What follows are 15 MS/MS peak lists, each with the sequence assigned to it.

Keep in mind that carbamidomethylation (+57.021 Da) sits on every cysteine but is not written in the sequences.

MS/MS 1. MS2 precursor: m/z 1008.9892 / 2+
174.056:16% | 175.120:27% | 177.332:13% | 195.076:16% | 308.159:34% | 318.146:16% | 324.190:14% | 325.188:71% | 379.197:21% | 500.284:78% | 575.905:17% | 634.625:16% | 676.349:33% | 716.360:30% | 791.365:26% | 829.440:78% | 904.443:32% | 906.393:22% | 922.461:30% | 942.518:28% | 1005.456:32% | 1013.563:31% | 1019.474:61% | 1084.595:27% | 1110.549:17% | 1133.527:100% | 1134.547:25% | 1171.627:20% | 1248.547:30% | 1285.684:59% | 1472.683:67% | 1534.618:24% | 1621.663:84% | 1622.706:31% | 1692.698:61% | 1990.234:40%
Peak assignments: 175.120 [y1], 500.284 [y4], 716.360 [y6], 829.440 [y7], 942.518 [y8], 1013.563 [y9], 1084.595 [y10], 1171.627 [y11], 1285.684 [y13]
Leading candidate: SVATEEDGGSAAILSEPLDR
ID confidence: 90%

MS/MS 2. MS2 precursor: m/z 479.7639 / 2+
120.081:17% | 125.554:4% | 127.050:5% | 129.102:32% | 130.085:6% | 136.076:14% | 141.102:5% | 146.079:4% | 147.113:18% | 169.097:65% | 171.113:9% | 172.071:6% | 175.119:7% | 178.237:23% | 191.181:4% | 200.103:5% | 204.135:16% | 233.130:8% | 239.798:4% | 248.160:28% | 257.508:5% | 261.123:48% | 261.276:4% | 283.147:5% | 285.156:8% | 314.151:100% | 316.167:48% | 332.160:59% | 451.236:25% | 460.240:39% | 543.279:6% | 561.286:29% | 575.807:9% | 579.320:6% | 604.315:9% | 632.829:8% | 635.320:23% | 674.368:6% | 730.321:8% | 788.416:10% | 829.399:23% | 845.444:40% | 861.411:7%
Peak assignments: 129.102 [y1-H2O], 130.085 [y1-NH3], 147.113 [y1], 171.113 [b2], 248.160 [y2], 285.156 [b3], 460.240 [y4], 543.279 [y5-H2O], 561.286 [y5], 674.368 [y6], 788.416 [y7], 845.444 [y8]
Leading candidate: LGNLTPDTK
ID confidence: 99%

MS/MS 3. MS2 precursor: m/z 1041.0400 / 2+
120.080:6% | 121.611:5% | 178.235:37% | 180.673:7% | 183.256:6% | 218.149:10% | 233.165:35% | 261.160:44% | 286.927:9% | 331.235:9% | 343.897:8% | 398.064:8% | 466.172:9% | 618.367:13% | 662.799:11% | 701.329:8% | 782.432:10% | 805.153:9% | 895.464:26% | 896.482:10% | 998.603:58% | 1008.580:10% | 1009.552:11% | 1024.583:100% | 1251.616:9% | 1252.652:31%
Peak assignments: 120.080 [imm. F], 218.149 [y2], 233.165 [a2], 261.160 [b2], 331.235 [y3], 466.172 [internal NYGM], 618.367 [y6], 895.464 [y8], 1251.616 [y11]
Leading candidate: IFVNNELNEINYGMVIAK
ID confidence: 90%

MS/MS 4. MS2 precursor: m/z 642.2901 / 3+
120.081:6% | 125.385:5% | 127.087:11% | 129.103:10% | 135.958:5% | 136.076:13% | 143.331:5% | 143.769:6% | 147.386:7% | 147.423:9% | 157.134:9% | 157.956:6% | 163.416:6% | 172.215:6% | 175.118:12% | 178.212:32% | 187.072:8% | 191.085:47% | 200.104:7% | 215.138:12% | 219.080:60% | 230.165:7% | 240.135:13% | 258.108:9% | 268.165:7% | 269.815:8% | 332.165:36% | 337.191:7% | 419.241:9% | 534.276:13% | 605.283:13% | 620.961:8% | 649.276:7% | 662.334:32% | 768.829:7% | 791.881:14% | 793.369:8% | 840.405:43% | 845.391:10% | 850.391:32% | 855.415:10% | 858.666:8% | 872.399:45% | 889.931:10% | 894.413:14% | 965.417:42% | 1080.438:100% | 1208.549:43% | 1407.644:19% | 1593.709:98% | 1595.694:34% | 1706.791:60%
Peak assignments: 175.118 [y1], 187.072 [internal GE], 191.085 [a2], 200.104 [internal AQ], 219.080 [b2], 258.108 [internal GEA], 268.165 [b3-CH4SO], 332.165 [b3], 419.241 [y3], 534.276 [y4], 620.961 [prec-CH4SO+++], 662.334 [y5], 768.829 [y13++], 793.369 [y6], 845.391 [y15-NH3++], 850.391 [y7], 965.417 [y8], 1080.438 [y9], 1208.549 [y10], 1407.644 [y12], 1593.709 [y14], 1706.791 [y15]
Leading candidate: M[Oxidation]ALGEAQKDDGMQDMLR
ID confidence: 99%

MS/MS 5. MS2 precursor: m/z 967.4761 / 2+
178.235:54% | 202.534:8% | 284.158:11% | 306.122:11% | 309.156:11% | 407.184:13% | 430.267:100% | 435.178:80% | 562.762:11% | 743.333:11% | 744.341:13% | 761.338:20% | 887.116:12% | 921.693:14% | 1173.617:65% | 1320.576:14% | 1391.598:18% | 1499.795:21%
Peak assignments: 407.184 [a3], 430.267 [y4], 435.178 [b3], 743.333 [b6-H2O], 744.341 [b13-NH3++], 761.338 [b6], 1173.617 [y11], 1320.576 [b11], 1391.598 [b12]
Leading candidate: [Gln->pyro-Glu]-QWHPTQPFEADALPSVK
ID confidence: 90%

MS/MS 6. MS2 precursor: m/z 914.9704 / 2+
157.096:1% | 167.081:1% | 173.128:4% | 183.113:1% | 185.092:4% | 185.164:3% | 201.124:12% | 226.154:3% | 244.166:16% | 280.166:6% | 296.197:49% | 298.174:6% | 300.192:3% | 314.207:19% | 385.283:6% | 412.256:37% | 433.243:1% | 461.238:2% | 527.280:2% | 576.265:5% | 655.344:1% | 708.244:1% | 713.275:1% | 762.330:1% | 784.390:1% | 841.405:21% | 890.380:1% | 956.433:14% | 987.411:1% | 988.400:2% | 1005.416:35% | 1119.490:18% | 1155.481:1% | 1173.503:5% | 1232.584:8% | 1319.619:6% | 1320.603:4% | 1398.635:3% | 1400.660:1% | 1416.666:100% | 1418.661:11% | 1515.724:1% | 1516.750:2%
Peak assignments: 157.096 [internal PS-CO], 167.081 [internal PS-H2O], 173.128 [a2], 183.113 [b2-H2O], 185.092 [internal PS], 201.124 [b2], 226.154 [y2-H2O], 244.166 [y2], 296.197 [b3-H2O], 298.174 [y3-NH3], 300.192 [internal SIV], 314.207 [b3], 412.256 [y4], 461.238 [internal PSLY], 527.280 [y5], 576.265 [internal PSLYD], 655.344 [y6], 784.390 [y7], 841.405 [y8], 956.433 [y9], 1119.490 [y10], 1232.584 [y11], 1319.619 [y12], 1398.635 [y13-H2O], 1400.660 [b13-NH3], 1416.666 [y13], 1515.724 [y14]
Leading candidate: LSIVPSLYDGEQDPAPK
ID confidence: 99%

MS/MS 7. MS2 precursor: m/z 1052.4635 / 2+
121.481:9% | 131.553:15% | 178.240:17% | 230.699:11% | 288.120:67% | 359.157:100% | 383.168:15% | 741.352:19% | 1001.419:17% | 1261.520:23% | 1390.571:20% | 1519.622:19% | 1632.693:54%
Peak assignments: 288.120 [b3], 359.157 [b4], 741.352 [y6], 1001.419 [y8], 1261.520 [y10], 1390.571 [y11], 1519.622 [y12], 1632.693 [y13]
Leading candidate: TDAAILEEMEEMHQEAEK
ID confidence: 90%

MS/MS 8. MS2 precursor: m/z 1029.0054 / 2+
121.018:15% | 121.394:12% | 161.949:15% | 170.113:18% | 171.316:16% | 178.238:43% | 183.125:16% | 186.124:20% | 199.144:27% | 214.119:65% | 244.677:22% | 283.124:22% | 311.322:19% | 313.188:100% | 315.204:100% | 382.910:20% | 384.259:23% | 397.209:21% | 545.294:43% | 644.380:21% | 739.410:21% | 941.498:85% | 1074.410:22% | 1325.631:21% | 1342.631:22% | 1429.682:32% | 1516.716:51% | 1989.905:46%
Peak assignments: 186.124 [internal VN-CO], 199.144 [b2], 214.119 [internal VN], 313.188 [b3], 315.204 [y3], 397.209 [internal PEAV], 545.294 [y5], 941.498 [y9], 1325.631 [y13-NH3], 1429.682 [y14], 1516.716 [y15]
Leading candidate: VVNVESSAENSPEAVTEPAK
ID confidence: 90%

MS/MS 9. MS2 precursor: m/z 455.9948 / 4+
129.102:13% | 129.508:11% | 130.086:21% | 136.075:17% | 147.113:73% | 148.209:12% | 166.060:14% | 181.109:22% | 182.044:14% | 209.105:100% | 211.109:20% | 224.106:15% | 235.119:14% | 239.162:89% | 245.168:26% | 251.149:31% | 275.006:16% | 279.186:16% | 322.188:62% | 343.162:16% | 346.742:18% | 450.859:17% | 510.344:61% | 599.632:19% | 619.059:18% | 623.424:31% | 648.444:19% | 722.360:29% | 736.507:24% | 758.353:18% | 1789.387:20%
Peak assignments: 129.102 [y1-H2O], 130.086 [y1-NH3], 147.113 [y1], 322.188 [b3], 510.344 [y4], 623.424 [y5], 736.507 [y6]
Leading candidate: LAHPTSDM[Oxidation]DTLIHLLK
ID confidence: 90%

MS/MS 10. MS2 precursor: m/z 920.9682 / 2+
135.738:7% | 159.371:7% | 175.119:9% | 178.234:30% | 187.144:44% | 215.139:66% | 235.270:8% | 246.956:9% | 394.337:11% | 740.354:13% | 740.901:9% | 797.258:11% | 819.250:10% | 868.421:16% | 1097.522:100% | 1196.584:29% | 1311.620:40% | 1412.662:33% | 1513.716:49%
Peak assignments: 175.119 [y1], 187.144 [a2], 215.139 [b2], 740.354 [y6], 868.421 [y7], 1097.522 [y9], 1196.584 [y10], 1311.620 [y11], 1412.662 [y12], 1513.716 [y13]
Leading candidate: TLLTTDVTQQATTEYR
ID confidence: 99%

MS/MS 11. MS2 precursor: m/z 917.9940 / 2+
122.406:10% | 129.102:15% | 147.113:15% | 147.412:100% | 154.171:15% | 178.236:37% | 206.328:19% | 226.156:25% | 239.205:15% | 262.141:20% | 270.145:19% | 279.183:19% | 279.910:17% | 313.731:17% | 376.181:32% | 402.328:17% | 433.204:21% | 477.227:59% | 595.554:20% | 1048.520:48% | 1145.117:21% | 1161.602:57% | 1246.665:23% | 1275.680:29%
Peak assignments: 129.102 [y1-H2O], 147.113 [y1], 226.156 [b2], 262.141 [y2], 270.145 [internal PAT], 279.183 [b3-H2O], 376.181 [y3], 477.227 [y4], 1048.520 [y9], 1161.602 [y10]
Leading candidate: KPATYLLDITELTNDK
ID confidence: 90%

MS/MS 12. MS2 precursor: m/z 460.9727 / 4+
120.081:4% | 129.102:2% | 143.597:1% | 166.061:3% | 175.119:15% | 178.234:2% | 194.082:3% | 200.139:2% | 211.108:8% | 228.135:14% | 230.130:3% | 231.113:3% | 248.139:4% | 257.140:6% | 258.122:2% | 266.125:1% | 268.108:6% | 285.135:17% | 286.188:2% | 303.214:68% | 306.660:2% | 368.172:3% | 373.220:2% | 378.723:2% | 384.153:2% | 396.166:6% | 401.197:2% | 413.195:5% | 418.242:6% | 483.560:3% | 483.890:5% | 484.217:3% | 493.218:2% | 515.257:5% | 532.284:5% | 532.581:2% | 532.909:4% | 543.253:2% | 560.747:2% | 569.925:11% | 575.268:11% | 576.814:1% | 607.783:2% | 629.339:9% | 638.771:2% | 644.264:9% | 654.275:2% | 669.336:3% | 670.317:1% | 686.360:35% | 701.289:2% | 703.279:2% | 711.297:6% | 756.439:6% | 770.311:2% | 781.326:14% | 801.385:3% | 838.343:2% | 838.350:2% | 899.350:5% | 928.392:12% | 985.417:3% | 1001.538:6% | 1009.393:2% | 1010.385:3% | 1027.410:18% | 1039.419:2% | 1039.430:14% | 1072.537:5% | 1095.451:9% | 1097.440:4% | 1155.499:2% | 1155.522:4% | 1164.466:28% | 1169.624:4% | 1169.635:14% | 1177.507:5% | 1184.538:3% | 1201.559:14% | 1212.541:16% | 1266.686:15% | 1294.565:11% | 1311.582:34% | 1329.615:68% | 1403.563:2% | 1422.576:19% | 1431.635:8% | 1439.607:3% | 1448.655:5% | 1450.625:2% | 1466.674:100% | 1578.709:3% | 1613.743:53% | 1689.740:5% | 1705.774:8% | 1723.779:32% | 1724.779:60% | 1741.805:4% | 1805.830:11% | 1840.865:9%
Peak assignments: 120.081 [imm. F], 143.597 [y2-NH3++], 175.119 [y1], 200.139 [a2], 211.108 [b2-NH3], 228.135 [b2], 257.140 [internal FH-CO], 266.125 [internal HQ], 285.135 [internal FH], 286.188 [y2-NH3], 303.214 [y2], 306.660 [y5-NH3++], 384.153 [internal DGPN], 401.197 [y7++], 413.195 [internal QFH], 418.242 [y3], 515.257 [y4-NH3], 532.284 [y4], 629.339 [y5], 669.336 [y6-NH3], 686.360 [y6], 801.385 [y7], 1155.522 [b9], 1184.538 [y10-NH3], 1201.559 [y10], 1212.541 [b10], 1329.615 [y11], 1448.655 [y12-H2O], 1466.674 [y12], 1613.743 [y13], 1723.779 [y14-H2O], 1724.779 [y14-NH3], 1741.805 [y14], 1840.865 [prec]
Leading candidate: VQFHQERDDGPNDKR
ID confidence: 99%

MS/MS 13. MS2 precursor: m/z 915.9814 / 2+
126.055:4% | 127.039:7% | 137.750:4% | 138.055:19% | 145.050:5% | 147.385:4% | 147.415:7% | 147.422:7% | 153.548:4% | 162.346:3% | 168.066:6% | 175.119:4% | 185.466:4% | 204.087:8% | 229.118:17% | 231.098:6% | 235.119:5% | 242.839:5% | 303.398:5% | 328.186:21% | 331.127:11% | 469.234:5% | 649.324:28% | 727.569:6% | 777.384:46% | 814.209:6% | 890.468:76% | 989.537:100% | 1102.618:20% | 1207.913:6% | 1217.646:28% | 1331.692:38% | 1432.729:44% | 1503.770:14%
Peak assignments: 175.119 [y1], 229.118 [b2], 328.186 [b3], 331.127 [internal TND], 649.324 [y6], 777.384 [y7], 890.468 [y8], 989.537 [y9], 1102.618 [y10], 1217.646 [y11], 1331.692 [y12], 1432.729 [y13], 1503.770 [y14]
Leading candidate: LDVATNDIVIQGTQSTR
ID confidence: 99%

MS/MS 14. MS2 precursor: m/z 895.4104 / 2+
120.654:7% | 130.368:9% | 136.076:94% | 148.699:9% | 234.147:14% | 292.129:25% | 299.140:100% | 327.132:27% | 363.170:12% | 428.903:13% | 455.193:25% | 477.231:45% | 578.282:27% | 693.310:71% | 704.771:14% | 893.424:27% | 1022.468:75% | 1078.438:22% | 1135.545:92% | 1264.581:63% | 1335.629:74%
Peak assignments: 136.076 [imm. Y], 234.147 [y2], 292.129 [internal YQ], 299.140 [a2], 327.132 [b2], 455.193 [b3], 477.231 [y4], 578.282 [y5], 693.310 [y6], 893.424 [y8], 1022.468 [y9], 1135.545 [y10], 1264.581 [y11], 1335.629 [y12]
Leading candidate: YYQAEIESIDTNESK
ID confidence: 99%

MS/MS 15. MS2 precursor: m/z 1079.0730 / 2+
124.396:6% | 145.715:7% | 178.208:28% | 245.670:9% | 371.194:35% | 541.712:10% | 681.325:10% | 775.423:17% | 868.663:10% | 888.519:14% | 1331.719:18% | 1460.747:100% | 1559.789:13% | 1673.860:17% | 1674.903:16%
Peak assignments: 371.194 [b3], 775.423 [y7], 888.519 [y8], 1331.719 [y12], 1460.747 [y13], 1673.860 [y15]
Leading candidate: IEQLNVENDTLLSTVAELR
ID confidence: 90%

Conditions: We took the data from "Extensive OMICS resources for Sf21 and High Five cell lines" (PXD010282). The study covers Spodoptera frugiperda and Trichoplusia ni. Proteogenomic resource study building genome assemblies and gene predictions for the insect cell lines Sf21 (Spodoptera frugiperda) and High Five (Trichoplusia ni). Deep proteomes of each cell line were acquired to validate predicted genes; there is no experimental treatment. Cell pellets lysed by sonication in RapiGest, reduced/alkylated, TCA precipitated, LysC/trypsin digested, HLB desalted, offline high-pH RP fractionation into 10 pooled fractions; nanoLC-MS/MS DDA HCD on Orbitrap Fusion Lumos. Enzyme used for proteolysis: trypsin. Processing: isotope clusters collapsed and converted to charge 1; other peaks left as measured.